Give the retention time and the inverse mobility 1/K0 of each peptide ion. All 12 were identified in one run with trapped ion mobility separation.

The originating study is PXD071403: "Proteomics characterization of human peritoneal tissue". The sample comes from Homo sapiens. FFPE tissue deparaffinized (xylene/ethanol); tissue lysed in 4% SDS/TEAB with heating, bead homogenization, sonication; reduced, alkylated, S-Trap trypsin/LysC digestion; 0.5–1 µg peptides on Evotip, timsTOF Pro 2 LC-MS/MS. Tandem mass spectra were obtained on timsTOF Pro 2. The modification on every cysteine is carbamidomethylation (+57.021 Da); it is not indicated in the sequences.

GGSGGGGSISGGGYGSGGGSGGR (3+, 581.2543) RT 7.4 min; 1/K0 = 0.838
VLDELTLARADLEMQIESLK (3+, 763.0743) RT 37.5 min; 1/K0 = 0.913
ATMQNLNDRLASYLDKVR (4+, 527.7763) RT 28.8 min; 1/K0 = 0.778
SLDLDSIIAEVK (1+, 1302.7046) RT 35.2 min; 1/K0 = 1.548
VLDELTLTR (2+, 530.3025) RT 22.8 min; 1/K0 = 0.827
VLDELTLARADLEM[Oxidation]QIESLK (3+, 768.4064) RT 36.9 min; 1/K0 = 0.897
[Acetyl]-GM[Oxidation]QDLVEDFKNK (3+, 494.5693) RT 29.8 min; 1/K0 = 0.765
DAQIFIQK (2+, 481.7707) RT 15.5 min; 1/K0 = 0.784
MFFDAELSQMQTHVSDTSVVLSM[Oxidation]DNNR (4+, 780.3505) RT 33.7 min; 1/K0 = 0.994
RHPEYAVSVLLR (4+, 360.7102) RT 17.5 min; 1/K0 = 0.698
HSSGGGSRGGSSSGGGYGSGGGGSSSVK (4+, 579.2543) RT 4.3 min; 1/K0 = 0.863
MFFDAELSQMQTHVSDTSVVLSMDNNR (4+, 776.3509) RT 35.2 min; 1/K0 = 1.008